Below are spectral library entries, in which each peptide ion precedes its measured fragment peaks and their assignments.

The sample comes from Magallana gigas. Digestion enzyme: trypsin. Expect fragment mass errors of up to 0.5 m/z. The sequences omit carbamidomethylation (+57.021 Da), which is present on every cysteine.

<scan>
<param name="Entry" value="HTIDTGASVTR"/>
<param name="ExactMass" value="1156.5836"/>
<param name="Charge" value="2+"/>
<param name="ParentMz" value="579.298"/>
<masses>239.15 449.29 465.34 467.28 529.53 535.21 543.60 547.00 548.06 548.76 551.39 552.48 556.46 557.48 561.07 561.94 563.04 566.94 567.98 570.40 571.26 590.36 691.38 692.43 722.76 723.41 786.42 806.36 912.48 913.47 919.51 920.48 1020.51 1021.47 1030.46</masses>
<heights>2 1 1 2 2 2 1 1 2 1 1 1 1 3 6 4 1 2 1 100 3 1 3 1 2 1 2 3 1 1 8 3 3 1 1</heights>
<annotation>"b2" "" "" "" "" "" "" "" "" "" "" "" "" "" "" "" "" "" "" "precursor-H2O^2" "" "" "y7" "y7 isotope" "" "" "" "y8" "" "" "y9" "y9 isotope" "y10" "y10 isotope" ""</annotation>
</scan>
Reliability: near certain

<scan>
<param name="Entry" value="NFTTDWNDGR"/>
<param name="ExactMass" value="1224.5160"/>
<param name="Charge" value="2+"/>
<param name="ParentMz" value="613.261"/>
<masses>234.14 245.19 262.13 347.24 363.31 446.22 461.27 473.82 482.63 506.66 548.11 555.06 556.19 557.16 560.10 560.98 562.39 573.66 575.54 577.47 578.18 579.20 580.15 582.50 585.97 586.92 587.82 589.48 592.18 594.29 595.46 596.37 597.53 601.53 602.35 604.15 604.83 605.81 647.25 648.30 693.55 694.79 726.68 731.48 737.15 747.52 748.42 749.61 750.48 762.33 763.39 765.20 766.43 773.61 781.43 799.02 838.53 863.34 864.34 946.38 964.36 965.36 982.41 983.46</masses>
<heights>14 6 23 4 8 8 13 5 4 7 3 4 9 8 6 11 4 3 4 4 3 9 3 4 3 9 3 3 16 10 59 17 6 9 12 100 66 5 19 5 3 3 4 3 3 4 4 4 4 17 12 5 4 5 4 14 3 34 12 3 70 24 4 3</heights>
<annotation>"a2" "b2-NH3" "b2" "y3" "" "b4-H2O" "y4" "" "" "" "" "" "y9^2" "" "" "" "" "" "" "" "" "b5" "b5 isotope" "" "" "" "" "" "" "" "" "" "" "" "" "precursor-H2O^2" "" "" "y5" "y5 isotope" "" "" "" "" "" "" "" "" "" "y6" "" "" "" "" "" "" "" "y7" "y7 isotope" "y8-H2O" "y8" "y8 isotope" "" ""</annotation>
</scan>
Reliability: very likely

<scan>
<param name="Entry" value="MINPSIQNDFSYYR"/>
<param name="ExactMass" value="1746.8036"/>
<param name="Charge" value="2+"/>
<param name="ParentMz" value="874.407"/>
<masses>359.29 501.28 543.34 588.37 621.35 638.41 639.37 656.46 686.74 695.57 727.07 735.49 743.67 744.38 746.38 748.43 752.58 753.61 767.52 784.44 785.42 786.45 809.23 814.63 830.43 838.11 843.57 846.30 850.41 851.59 852.66 855.68 856.53 857.42 859.35 860.48 864.84 865.64 961.61 962.53 964.45 965.46 973.59 1002.37 1075.54 1076.53 1088.65 1092.49 1093.48 1148.58 1160.60 1205.60 1206.57 1235.54 1236.60 1292.72 1389.66 1390.64 1391.35 1503.74 1504.71 1506.83 1573.78 1627.88</masses>
<heights>10 5 4 10 5 8 5 8 3 88 5 8 16 4 4 3 100 4 5 5 3 3 3 5 5 4 4 3 8 7 7 5 23 11 3 7 8 12 6 4 17 5 3 3 3 3 5 41 19 4 4 7 5 9 5 3 47 32 3 7 4 3 3 3</heights>
<annotation>"b3" "y3" "b5" "y4" "" "b6-H2O" "" "b6" "" "y11^2" "" "y5" "y12-H2O^2" "" "" "" "y12^2" "" "b7-NH3" "b7" "b7 isotope" "" "" "" "" "" "" "" "y6" "" "" "" "" "" "" "" "" "precursor-H2O^2" "" "" "y7" "y7 isotope" "" "" "y8-NH3" "y8-NH3 isotope" "" "y8" "y8 isotope" "" "b10" "y9" "y9 isotope" "" "" "y10" "y11" "y11 isotope" "" "y12" "y12 isotope" "" "b13" ""</annotation>
</scan>
Reliability: near certain

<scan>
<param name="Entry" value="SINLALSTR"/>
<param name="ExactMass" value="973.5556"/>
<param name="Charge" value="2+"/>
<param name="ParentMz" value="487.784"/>
<masses>171.12 173.16 175.13 197.14 201.16 215.20 228.18 242.22 243.20 246.26 276.29 313.37 314.34 315.26 338.25 341.34 356.41 361.37 363.32 364.38 387.94 400.36 402.44 410.34 428.37 437.65 438.38 443.33 444.32 452.48 464.38 465.52 469.62 470.32 471.36 472.88 475.44 476.36 477.35 478.66 479.38 481.40 499.32 510.24 511.29 531.34 532.39 547.38 548.35 570.33 592.00 594.38 612.42 613.35 618.39 619.38 660.45 699.46 715.45 731.47 732.47 733.54 774.52 775.53</masses>
<heights>5 22 5 5 20 11 7 20 28 5 12 25 6 14 6 16 9 8 48 6 20 7 5 12 34 12 5 7 6 11 13 5 43 27 7 6 5 65 8 63 42 6 17 6 5 5 6 74 8 7 8 18 27 11 20 8 16 9 5 50 21 7 100 12</heights>
<annotation>"" "a2" "y1" "" "b2" "" "" "" "" "" "y2" "" "" "b3" "" "" "" "" "y3" "y3 isotope" "y7^2" "a4" "" "b4-H2O" "b4" "" "" "" "" "" "" "" "" "" "" "" "" "y4" "y4 isotope" "precursor-H2O^2" "" "b5-H2O" "b5" "" "" "" "" "y5" "y5 isotope" "" "" "b6-H2O" "b6" "b6 isotope" "" "" "y6" "b7" "" "" "" "" "y7" "y7 isotope"</annotation>
</scan>
Reliability: near certain

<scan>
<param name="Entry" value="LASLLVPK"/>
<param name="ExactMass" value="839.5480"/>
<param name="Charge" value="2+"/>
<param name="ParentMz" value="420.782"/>
<masses>157.19 185.17 219.23 220.22 244.27 247.28 248.26 250.22 263.25 278.21 290.31 301.90 306.43 311.61 318.35 319.75 322.34 334.74 343.37 363.80 371.77 391.32 398.52 402.42 403.49 404.43 405.57 408.72 411.81 414.39 435.41 450.31 456.39 478.37 480.37 487.49 498.39 500.31 508.43 522.21 523.33 536.82 556.97 563.37 569.41 577.33 579.44 588.37 589.36 592.38 593.38 594.39 597.39 615.41 621.37 622.39 635.36 636.35 656.47 691.43 692.41 693.42 727.51 736.43</masses>
<heights>5 10 18 7 6 14 6 9 3 9 5 5 22 3 5 4 3 3 5 3 13 4 3 6 7 3 4 3 100 5 2 7 3 7 3 3 3 4 17 10 11 3 19 27 3 3 4 3 5 59 62 13 5 2 11 4 5 3 48 3 5 6 4 4</heights>
<annotation>"a2" "b2" "" "" "" "" "" "" "" "" "" "" "" "" "" "" "" "" "y3" "" "" "" "" "" "" "" "" "" "precursor-H2O^2" "" "" "" "y4" "" "b5-H2O" "" "b5" "" "" "" "" "" "" "" "" "" "b6-H2O" "" "" "" "" "" "b6" "" "" "" "" "" "y6" "" "" "" "y7" ""</annotation>
</scan>
Reliability: near certain

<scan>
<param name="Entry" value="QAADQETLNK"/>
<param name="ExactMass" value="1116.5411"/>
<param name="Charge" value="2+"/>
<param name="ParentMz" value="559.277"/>
<masses>226.13 244.16 253.14 261.22 276.25 295.23 358.35 369.26 374.31 413.27 426.22 441.45 445.47 459.62 475.31 476.42 486.37 494.91 497.19 503.29 504.37 506.37 509.30 514.30 515.36 517.49 518.27 523.37 524.31 526.85 527.89 532.14 533.07 536.43 537.30 538.72 540.35 541.36 542.32 543.38 544.35 546.57 547.55 548.62 550.10 550.79 552.07 590.27 604.30 620.46 626.22 691.37 692.35 701.63 709.35 715.52 727.27 732.38 822.37 823.39 847.44 882.43 918.44 970.43</masses>
<heights>2 3 2 3 2 3 2 3 2 3 2 2 3 3 5 2 4 3 2 2 3 3 2 2 4 3 2 3 3 17 5 2 2 13 3 2 10 31 14 3 2 3 5 2 100 44 4 4 5 3 4 10 4 2 2 2 2 3 12 5 2 3 2 2</heights>
<annotation>"" "y2-NH3" "" "y2" "" "" "" "b4-NH3" "y3" "" "" "" "" "" "y4" "y4 isotope" "" "" "b5-NH3" "" "" "" "" "b5" "" "" "" "" "" "" "" "" "" "" "" "" "" "" "" "" "" "" "" "" "precursor-H2O^2" "" "" "" "y5" "" "b6-NH3" "" "" "" "" "" "b7-NH3" "y6" "" "" "" "" "y8" ""</annotation>
</scan>
Reliability: near certain